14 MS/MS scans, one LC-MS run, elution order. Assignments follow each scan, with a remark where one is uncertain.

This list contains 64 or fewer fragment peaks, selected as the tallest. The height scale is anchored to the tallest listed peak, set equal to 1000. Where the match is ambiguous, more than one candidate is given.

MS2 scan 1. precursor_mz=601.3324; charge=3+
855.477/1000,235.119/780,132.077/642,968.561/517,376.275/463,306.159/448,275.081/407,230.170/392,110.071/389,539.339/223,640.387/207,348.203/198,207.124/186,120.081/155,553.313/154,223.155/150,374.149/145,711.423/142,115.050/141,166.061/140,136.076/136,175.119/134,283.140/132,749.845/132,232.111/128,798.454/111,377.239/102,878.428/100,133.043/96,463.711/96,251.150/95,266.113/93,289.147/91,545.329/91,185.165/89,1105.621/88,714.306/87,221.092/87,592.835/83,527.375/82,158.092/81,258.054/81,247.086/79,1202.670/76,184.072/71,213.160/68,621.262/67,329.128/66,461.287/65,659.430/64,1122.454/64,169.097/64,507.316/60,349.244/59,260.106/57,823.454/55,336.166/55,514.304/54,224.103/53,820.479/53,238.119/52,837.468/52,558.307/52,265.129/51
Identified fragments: 376.275 [y1], 539.339 [y2], 640.387 [y3], 711.423 [y4], 798.454 [y5], 855.477 [y6], 968.561 [y7], 1105.621 [y8], 553.313 [y8 2+], 1202.670 [y9], 275.081 [b2], 374.149 [b3], 837.468 [y6-H2O], 592.835 [y9-H2O 2+], 258.054 [b2-NH3], 247.086 [a2], 185.165 [int(VI-CO)], 207.124 [int(PH-CO)], 213.160 [int(VI)], 223.155 [int(HI-CO)], 232.111 [int(C(cam)V-CO)], 235.119 [int(PH)], 251.150 [int(HI)], 260.106 [int(C(cam)V)], 348.203 [int(LPH)], 461.287 [int(ILPH)], 110.071 [H immonium], 133.043 [C(cam) immonium], 136.076 [Y immonium], 230.170 [whole tag]
Possible sequences:
#1 NC(cam)VILPHIGSATYK(tmt) (99%)
Modified residues: carbamidomethylation on C2 and a TMT 6/10/11-plex tag on K14; Order taken from the database: N1-C2

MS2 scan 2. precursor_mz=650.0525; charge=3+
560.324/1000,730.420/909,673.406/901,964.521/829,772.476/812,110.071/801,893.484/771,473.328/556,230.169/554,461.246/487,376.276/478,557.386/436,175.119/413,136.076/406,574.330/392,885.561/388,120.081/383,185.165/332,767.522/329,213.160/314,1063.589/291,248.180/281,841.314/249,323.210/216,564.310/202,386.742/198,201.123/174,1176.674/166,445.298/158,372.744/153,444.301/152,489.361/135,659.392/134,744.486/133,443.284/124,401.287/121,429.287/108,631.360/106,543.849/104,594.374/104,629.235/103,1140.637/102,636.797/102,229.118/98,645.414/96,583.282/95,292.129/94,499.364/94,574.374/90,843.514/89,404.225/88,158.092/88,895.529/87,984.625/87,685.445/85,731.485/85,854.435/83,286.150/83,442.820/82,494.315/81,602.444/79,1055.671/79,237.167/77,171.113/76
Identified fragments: 175.119 [y1], 404.225 [y3], 461.246 [y4], 574.330 [y5], 730.420 [y7], 893.484 [y8], 964.521 [y9], 1063.589 [y10], 1176.674 [y11], 445.298 [b2], 560.324 [b3], 673.406 [b4], 772.476 [b5], 386.742 [b5 2+], 885.561 [b6], 443.284 [b6 2+], 984.625 [b7], 1055.671 [b8], 158.092 [y1-NH3], 286.150 [y2-NH3], 645.414 [a4], 744.486 [a5], 171.113 [int(VA)], 185.165 [int(IV-CO)], 201.123 [int(DI-CO)], 213.160 [int(IV)], 229.118 [int(DI)], 292.129 [int(AYG)], 685.445 [int(K(tmt)DIV)], 136.076 [Y immonium], 230.169 [whole tag]
Possible sequences:
#1 SK(tmt)DIVLVAYGVLGTQR (99%)
Modified residues: a TMT 6/10/11-plex tag on K2; Order taken from the database: S1-K2, G10-V11, T14-Q15

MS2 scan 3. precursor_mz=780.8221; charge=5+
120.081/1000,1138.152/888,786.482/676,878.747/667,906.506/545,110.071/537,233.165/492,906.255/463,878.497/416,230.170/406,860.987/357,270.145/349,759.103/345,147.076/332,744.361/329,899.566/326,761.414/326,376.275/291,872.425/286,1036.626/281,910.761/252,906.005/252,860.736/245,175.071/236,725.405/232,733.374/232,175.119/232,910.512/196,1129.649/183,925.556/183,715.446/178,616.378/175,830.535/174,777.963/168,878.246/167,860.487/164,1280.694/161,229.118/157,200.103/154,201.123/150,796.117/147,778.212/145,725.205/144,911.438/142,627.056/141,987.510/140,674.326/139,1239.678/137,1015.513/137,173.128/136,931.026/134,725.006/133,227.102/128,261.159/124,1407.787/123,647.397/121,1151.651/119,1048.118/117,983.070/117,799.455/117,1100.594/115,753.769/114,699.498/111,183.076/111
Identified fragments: 175.119 [y1], 616.378 [y5], 715.446 [y6], 786.482 [y7], 899.566 [y8], 1036.626 [y9], 1151.651 [y10], 1280.694 [y11], 925.556 [y14 2+], 983.070 [y15 2+], 1138.152 [y18 2+], 759.103 [y18 3+], 175.071 [b2], 1129.649 [y18-NH3 2+], 270.145 [b3-H2O], 147.076 [a2], 110.071 [H immonium], 230.170 [whole tag]
Possible sequences:
#1 SSLATMAHAQSLVEAQPNVDK(tmt)LVEDHLAVQSLIR (90%)
Modified residues: a TMT 6/10/11-plex tag on K21; Order taken from the database: L3-Q16, P17-V19, K21-V23, Q30-I33

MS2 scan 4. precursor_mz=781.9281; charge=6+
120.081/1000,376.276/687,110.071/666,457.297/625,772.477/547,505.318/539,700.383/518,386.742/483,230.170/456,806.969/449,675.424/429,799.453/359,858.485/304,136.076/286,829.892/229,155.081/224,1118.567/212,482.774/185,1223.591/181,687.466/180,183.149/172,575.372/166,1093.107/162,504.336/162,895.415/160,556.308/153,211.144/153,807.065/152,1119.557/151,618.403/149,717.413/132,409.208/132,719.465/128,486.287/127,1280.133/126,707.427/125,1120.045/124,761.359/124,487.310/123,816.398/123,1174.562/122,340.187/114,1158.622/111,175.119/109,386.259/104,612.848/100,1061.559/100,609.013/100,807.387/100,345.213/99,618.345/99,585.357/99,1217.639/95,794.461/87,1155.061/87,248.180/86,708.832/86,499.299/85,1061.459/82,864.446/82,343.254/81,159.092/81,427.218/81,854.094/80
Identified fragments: 376.276 [y1], 504.336 [y2], 575.372 [y3], 1061.559 [y7], 1158.622 [y8], 806.969 [y10 2+], 343.254 [b1], 457.297 [b2], 717.413 [b4], 708.832 [b10 2+], 829.892 [b12 2+], 895.415 [b13 2+], 487.310 [y2-NH3], 700.383 [b4-NH3], 110.071 [H immonium], 136.076 [Y immonium], 230.170 [whole tag]
Possible sequences:
#1 (tmt)-INPYMSSPC(cam)HIEMILTEK(tmt)EQIVPK(tmt)PEEEVAQK(tmt) selected as M+2 (90%)
Modified residues: a TMT 6/10/11-plex tag on the N-terminus, carbamidomethylation on C9, a TMT 6/10/11-plex tag on K18, a TMT 6/10/11-plex tag on K24 and a TMT 6/10/11-plex tag on K32; Order taken from the database: P3-Y4, M5-H10, I11-E12, I14-V22, P23-K24, E26-V29

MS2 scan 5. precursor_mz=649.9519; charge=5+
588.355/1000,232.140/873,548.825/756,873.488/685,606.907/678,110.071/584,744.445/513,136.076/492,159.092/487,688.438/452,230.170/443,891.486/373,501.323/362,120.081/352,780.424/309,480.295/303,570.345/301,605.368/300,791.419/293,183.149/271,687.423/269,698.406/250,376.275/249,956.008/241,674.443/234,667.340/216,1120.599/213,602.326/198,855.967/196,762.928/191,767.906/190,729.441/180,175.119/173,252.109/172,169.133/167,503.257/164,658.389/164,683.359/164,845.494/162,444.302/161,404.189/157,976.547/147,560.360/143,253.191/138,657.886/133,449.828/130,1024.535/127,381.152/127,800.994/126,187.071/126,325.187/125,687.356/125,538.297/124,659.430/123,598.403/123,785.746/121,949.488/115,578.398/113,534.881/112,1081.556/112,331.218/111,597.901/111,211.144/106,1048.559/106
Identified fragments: 175.119 [y1], 232.140 [y2], 404.189 [y4], 503.257 [y5], 602.326 [y6], 480.295 [y7 2+], 548.825 [y8 2+], 605.368 [y9 2+], 698.406 [y10 2+], 762.928 [y11 2+], 855.967 [y12 2+], 891.486 [y13 2+], 956.008 [y14 2+], 1024.535 [y15 2+], 683.359 [y15 3+], 1081.556 [y16 2+], 791.419 [y18 3+], 331.218 [b1], 444.302 [b2], 501.323 [b3], 588.355 [b4], 687.423 [b5], 744.445 [b6], 873.488 [b7], 767.906 [b13 2+], 570.345 [b4-H2O], 560.360 [a4], 659.430 [a5], 845.494 [a7], 183.149 [int(PI-CO)], 187.071 [int(GE)], 211.144 [int(PI)], 252.109 [int(NH)], 325.187 [int(PIN)], 381.152 [int(NHE)], 110.071 [H immonium], 159.092 [W immonium], 230.170 [whole tag]
Possible sequences:
#1 (tmt)-TLGSVGEPINHEAWEWLHK(tmt)VVGDGR selected as M+1 (99%)
Modified residues: a TMT 6/10/11-plex tag on the N-terminus and a TMT 6/10/11-plex tag on K19; Order taken from the database: P8-I9, G22-D23

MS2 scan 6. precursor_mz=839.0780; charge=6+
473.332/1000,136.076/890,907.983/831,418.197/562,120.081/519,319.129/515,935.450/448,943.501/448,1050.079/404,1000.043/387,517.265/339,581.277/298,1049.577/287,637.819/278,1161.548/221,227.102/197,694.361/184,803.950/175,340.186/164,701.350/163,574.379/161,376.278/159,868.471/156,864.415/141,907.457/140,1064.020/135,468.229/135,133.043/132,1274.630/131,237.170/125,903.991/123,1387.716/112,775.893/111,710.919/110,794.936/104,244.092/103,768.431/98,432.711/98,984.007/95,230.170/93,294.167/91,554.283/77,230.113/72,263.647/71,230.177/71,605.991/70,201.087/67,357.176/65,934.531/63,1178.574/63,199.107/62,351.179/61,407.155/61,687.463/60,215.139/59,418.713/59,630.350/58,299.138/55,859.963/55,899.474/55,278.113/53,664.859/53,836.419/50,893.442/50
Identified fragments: 376.278 [y1], 473.332 [y2], 237.170 [y2 2+], 574.379 [y3], 687.463 [y4], 934.531 [y6], 710.919 [y8 2+], 768.431 [y9 2+], 803.950 [y10 2+], 868.471 [y11 2+], 903.991 [y12 2+], 984.007 [y13 2+], 1064.020 [y14 2+], 1178.574 [y16 2+], 294.167 [b2], 554.283 [b4], 701.350 [b5], 351.179 [b5 2+], 864.415 [b6], 432.711 [b6 2+], 935.450 [b7], 468.229 [b7 2+], 1161.548 [b9], 581.277 [b9 2+], 1274.630 [b10], 637.819 [b10 2+], 1387.716 [b11], 694.361 [b11 2+], 775.893 [b12 2+], 794.936 [y10-H2O 2+], 859.963 [y11-NH3 2+], 836.419 [a6], 907.457 [a7], 199.107 [int(TP)], 201.087 [int(AE)], 215.139 [int(LT)], 227.102 [int(PE)], 230.113 [int(TQ)], 244.092 [int(NE)], 278.113 [int(YN)], 340.186 [int(PEL)], 357.176 [int(NEI)], 407.155 [int(YNE)], 120.081 [F immonium], 133.043 [C(cam) immonium], 136.076 [Y immonium], 230.170 [whole tag]
Possible sequences:
#1 RHPYFYAPELLYYAEQYNEILTQC(cam)C(cam)AEADK(tmt)ESC(cam)LTPK(tmt) (99%)
Modified residues: carbamidomethylation on C24, carbamidomethylation on C25, a TMT 6/10/11-plex tag on K30, carbamidomethylation on C33 and a TMT 6/10/11-plex tag on K37; Order taken from the database: R1-H2, P3-Y4, P8-E9, Y13-L21, T22-Q23, K30-E31, S32-C33

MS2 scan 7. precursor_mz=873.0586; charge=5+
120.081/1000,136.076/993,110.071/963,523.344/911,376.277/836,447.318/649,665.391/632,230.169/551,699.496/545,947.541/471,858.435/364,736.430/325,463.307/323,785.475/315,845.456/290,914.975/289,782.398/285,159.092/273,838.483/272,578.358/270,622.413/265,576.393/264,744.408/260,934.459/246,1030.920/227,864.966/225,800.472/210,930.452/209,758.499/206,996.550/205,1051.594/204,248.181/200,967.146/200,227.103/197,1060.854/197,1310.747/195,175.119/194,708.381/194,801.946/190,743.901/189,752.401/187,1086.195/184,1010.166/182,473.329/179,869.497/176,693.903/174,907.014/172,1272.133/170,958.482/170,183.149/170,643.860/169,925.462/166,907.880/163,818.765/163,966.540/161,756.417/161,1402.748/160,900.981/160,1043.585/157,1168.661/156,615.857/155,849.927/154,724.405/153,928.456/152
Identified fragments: 376.277 [y1], 447.318 [y2], 578.358 [y3], 665.391 [y4], 736.430 [y5], 643.860 [b9 2+], 708.381 [b10 2+], 743.901 [b11 2+], 858.435 [b13 2+], 914.975 [b14 2+], 967.146 [b23 3+], 849.927 [b13-NH3 2+], 110.071 [H immonium], 120.081 [F immonium], 136.076 [Y immonium], 230.169 [whole tag], 744.408 [b11 2+ M+1]
Possible sequences:
#1 YGVK(tmt)PHDIFEANDLFENTNHTQVQSTLLALASMAK(tmt) (90%)
Modified residues: a TMT 6/10/11-plex tag on K4 and a TMT 6/10/11-plex tag on K35; Order taken from the database: Y1-F9, N12-D13, F15-V23, Q24-L30

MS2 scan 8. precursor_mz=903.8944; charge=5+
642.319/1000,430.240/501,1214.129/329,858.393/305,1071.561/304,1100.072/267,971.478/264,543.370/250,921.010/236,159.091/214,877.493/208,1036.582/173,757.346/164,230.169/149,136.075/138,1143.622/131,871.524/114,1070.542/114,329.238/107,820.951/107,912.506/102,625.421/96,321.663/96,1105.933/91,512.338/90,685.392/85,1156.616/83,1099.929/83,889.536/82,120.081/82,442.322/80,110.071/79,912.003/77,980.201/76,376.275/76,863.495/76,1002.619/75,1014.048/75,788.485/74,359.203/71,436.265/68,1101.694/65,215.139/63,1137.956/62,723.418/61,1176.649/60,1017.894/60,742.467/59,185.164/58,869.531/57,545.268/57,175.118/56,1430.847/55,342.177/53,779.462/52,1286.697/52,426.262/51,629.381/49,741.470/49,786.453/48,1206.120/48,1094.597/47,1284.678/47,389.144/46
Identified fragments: 175.118 [y1], 359.203 [y3], 430.240 [y4], 545.268 [y5], 642.319 [y6], 321.663 [y6 2+], 757.346 [y7], 858.393 [y8], 971.478 [y9], 1070.542 [y10], 1284.678 [y12], 329.238 [b1], 442.322 [b2], 543.370 [b3], 741.470 [b5], 869.531 [b6], 685.392 [b10 2+], 820.951 [b13 2+], 877.493 [b14 2+], 921.010 [b15 2+], 1014.048 [b16 2+], 1071.561 [b17 2+], 1100.072 [b18 2+], 1156.616 [b19 2+], 1214.129 [b20 2+], 342.177 [y3-NH3], 912.003 [b15-H2O 2+], 215.139 [int(LT)], 389.144 [int(SWD)], 136.075 [Y immonium], 159.091 [W immonium], 230.169 [whole tag], 742.467 [b5 M+1], 912.506 [b15-H2O 2+ M+1]
Possible sequences:
#1 (tmt)-VLTPTQVMNRPSSISWDGLDP(ox)GK(tmt)LYTLVLTDPDAPSR selected as M+1 (90%)
Modified residues: a TMT 6/10/11-plex tag on the N-terminus, oxidation on P21 and a TMT 6/10/11-plex tag on K23; Order taken from the database: P4-T5, V7-R10, P11-S13, P21-Y25, T26-L27, P35-S36

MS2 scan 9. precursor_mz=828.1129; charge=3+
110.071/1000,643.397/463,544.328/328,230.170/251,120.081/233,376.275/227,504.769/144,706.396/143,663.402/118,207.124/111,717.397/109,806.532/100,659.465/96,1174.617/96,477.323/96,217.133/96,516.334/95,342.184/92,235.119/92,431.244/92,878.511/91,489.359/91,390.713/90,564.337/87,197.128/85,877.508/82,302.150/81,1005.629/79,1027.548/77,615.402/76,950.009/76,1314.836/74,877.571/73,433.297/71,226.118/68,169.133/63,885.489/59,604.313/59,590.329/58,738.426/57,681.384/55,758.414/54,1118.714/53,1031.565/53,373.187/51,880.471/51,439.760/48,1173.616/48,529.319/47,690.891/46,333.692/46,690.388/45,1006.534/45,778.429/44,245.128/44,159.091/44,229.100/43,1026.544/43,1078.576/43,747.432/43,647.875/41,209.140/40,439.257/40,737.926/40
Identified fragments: 376.275 [y1], 433.297 [y2], 564.337 [y3], 758.414 [y5], 1006.534 [y7], 706.396 [b4], 1078.576 [b7], 373.187 [int(PFQ)], 110.071 [H immonium], 120.081 [F immonium], 230.170 [whole tag]
Possible sequences:
#1 (tmt)-FLSQ(deam)PFQVAEVFTGHMGK(tmt) (80%)
#2 something unlisted (20%)

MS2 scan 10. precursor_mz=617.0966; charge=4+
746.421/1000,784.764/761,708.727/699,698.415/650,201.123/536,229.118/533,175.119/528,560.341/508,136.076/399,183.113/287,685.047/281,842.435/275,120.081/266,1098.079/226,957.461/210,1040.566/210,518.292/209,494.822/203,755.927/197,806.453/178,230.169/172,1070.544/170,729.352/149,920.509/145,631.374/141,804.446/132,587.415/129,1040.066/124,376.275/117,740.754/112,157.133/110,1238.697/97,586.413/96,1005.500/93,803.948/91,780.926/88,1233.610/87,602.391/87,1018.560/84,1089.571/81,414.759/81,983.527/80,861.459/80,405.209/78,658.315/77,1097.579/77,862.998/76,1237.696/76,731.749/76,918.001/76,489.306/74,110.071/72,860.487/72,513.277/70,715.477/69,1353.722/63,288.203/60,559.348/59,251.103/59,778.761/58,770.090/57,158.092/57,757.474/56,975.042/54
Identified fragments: 175.119 [y1], 405.209 [y3], 518.292 [y4], 631.374 [y5], 494.822 [y6 2+], 560.341 [y7 2+], 698.415 [y9 2+], 755.927 [y10 2+], 806.453 [y11 2+], 862.998 [y12 2+], 920.509 [y13 2+], 685.047 [y15 3+], 708.727 [y16 3+], 746.421 [y17 3+], 784.764 [y18 3+], 229.118 [b2], 1070.544 [b10], 1233.610 [b11], 918.001 [b14 2+], 158.092 [y1-NH3], 1018.560 [y15-NH3 2+], 201.123 [a2], 489.306 [int(MK(tmt))], 602.391 [int(LMK(tmt))], 715.477 [int(LMK(tmt)I)], 136.076 [Y immonium], 230.169 [whole tag]
Possible sequences:
#1 LDLAGRDLTDYLMK(tmt)ILTER (99%)
Modified residues: a TMT 6/10/11-plex tag on K14; Order taken from the database: G5-R6, T17-E18

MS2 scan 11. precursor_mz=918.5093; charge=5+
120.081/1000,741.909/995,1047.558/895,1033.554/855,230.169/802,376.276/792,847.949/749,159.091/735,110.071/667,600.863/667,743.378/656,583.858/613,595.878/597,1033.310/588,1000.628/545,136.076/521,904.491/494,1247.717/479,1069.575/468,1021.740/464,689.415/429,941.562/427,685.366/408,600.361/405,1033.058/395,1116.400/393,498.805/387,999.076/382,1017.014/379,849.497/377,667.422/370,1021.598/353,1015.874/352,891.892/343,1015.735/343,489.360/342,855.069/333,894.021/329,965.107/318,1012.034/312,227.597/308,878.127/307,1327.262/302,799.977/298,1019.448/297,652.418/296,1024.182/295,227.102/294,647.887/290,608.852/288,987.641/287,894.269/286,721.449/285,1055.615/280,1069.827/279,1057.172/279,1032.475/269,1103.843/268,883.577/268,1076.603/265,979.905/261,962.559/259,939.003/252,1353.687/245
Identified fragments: 376.276 [y1], 595.878 [y7 2+], 652.418 [y8 2+], 849.497 [y11 2+], 941.562 [y13 2+], 999.076 [y14 2+], 1055.615 [y15 2+], 1247.717 [y19 2+], 685.366 [b11 2+], 741.909 [b12 2+], 847.949 [b14 2+], 904.491 [b15 2+], 1012.034 [b17 2+], 1047.558 [b18 2+], 939.003 [b16-H2O 2+], 110.071 [H immonium], 230.169 [whole tag]
Possible sequences:
#1 (tmt)-VAEQVGIDRGDIPDLSQAPSSLLDALEQHLASLEGK(tmt)K(tmt) selected as M+1 (90%)
Modified residues: a TMT 6/10/11-plex tag on the N-terminus, a TMT 6/10/11-plex tag on K36 and a TMT 6/10/11-plex tag on K37; Order taken from the database: V1-D11, P13-D14, S16-Q17, P19-L22, A25-L26, E27-H29, A31-K36

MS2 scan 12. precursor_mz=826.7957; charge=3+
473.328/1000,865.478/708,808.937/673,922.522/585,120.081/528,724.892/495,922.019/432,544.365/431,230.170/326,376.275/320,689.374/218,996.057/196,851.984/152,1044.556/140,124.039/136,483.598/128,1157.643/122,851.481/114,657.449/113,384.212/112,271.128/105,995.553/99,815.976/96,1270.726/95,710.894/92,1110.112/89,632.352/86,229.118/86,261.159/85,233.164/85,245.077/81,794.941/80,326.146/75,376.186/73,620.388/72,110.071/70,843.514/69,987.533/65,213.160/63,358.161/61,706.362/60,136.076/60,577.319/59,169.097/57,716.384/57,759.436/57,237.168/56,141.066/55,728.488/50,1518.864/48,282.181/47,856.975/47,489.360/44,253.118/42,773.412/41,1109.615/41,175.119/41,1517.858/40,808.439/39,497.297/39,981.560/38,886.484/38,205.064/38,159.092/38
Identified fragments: 851.481 [y13 2+], 577.319 [b3], 706.362 [b4], 632.352 [b7 2+], 689.374 [b8 2+], 724.892 [b9 2+], 773.412 [b10 2+], 808.937 [b11 2+], 865.478 [b12 2+], 922.019 [b13 2+], 995.553 [b14 2+], 1109.615 [b16 2+], 358.161 [y3-H2O], 716.384 [b9-NH3 2+], 282.181 [int(PAI)], 376.186 [int(FID)], 120.081 [F immonium], 230.170 [whole tag], 851.984 [y13 2+ M+1], 922.522 [b13 2+ M+1], 996.057 [b14 2+ M+1], 1110.112 [b16 2+ M+1]
Possible sequences:
#1 (tmt)-AFEEAEK(tmt)NAPAIIFIDEL (90%)
Modified residues: a TMT 6/10/11-plex tag on the N-terminus and a TMT 6/10/11-plex tag on K7; Order taken from the database: A1-E3, E6-K7, I15-D16, E17-L18

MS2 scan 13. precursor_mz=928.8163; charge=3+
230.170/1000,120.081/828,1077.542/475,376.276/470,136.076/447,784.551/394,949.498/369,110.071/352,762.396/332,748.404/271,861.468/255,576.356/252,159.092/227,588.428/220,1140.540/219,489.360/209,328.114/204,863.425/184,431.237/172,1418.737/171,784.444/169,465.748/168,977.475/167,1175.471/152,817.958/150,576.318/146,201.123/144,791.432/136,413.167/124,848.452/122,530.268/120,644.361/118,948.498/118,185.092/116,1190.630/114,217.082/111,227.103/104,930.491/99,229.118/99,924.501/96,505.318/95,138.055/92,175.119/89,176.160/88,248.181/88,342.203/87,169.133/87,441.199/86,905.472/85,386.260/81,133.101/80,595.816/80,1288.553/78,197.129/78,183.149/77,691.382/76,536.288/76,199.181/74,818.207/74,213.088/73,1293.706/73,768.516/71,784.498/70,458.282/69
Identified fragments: 376.276 [y1], 505.318 [y2], 576.356 [y3], 691.382 [y4], 748.404 [y5], 863.425 [y6], 977.475 [y7], 1140.540 [y8], 576.318 [b4], 762.396 [b5], 861.468 [b6], 948.498 [b7], 1077.542 [b8], 1190.630 [b9], 1418.737 [b11], 930.491 [b7-H2O], 342.203 [int(ILD)], 136.076 [Y immonium], 159.092 [W immonium], 230.170 [whole tag]
Possible sequences:
#1 (tmt)-SGTTWVSEILDLIYNN(deam)GDAEK(tmt) (98%)
Modified residues: a TMT 6/10/11-plex tag on the N-terminus, deamidation on N16 and a TMT 6/10/11-plex tag on K21; Order taken from the database: S1-T4, L10-D11

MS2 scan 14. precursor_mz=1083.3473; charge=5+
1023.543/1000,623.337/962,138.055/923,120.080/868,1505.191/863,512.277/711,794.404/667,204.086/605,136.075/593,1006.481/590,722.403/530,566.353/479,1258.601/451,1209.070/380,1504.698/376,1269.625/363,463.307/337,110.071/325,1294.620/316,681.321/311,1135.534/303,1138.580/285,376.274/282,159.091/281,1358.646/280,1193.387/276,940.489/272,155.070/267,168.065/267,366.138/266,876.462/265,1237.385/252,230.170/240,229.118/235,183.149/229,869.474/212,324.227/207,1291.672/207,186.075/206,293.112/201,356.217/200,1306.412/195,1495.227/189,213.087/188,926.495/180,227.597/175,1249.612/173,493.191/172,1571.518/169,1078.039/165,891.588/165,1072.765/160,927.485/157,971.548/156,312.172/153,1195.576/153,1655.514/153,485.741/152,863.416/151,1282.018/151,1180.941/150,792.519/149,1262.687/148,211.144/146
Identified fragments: 376.274 [y1], 463.307 [y2], 623.337 [y3], 312.172 [y3 2+], 722.403 [y4], 869.474 [y5], 926.495 [y6], 1023.543 [y7], 512.277 [y7 2+], 1138.580 [y8], 681.321 [b4], 794.404 [b5], 1006.481 [b7], 876.462 [b11 2+], 940.489 [b12 2+], 1135.534 [b15 2+], 1209.070 [b16 2+], 1258.601 [b17 2+], 1358.646 [b19 2+], 1504.698 [b21 2+], 183.149 [int(LP-CO)], 211.144 [int(LP)], 213.087 [int(PD)], 229.118 [int(VE)], 293.112 [int(EY)], 324.227 [int(PLL)], 356.217 [int(LLE)], 493.191 [int(AEYE)], 566.353 [int(PLLLE)], 120.080 [F immonium], 136.075 [Y immonium], 230.170 [whole tag], 1505.191 [b21 2+ M+1]
Possible sequences:
#1 (tmt)-GC(cam)SFLPDPYQK(tmt)QC(cam)DDFVAEYEPLLLEILVEVM(ox)DPGFVC(cam)SK(tmt) selected as M+1 (80%)
#2 (tmt)-GC(cam)SFLPDPYQK(tmt)QC(cam)DDFVAEYEP(ox)LLLEILVEVMDPGFVC(cam)SK(tmt) selected as M+1 (10%)
The fragments leave the site open.

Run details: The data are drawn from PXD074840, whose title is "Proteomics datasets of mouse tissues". The biological material was derived from Mus musculus. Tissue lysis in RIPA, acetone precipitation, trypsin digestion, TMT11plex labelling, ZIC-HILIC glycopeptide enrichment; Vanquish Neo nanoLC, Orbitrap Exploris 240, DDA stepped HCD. The sample: strain: C57BL/6N; sex: male and female mixed in TMT set. For digestion, trypsin was used. Fragment spectra were generated by HCD and measured on Orbitrap Exploris 240.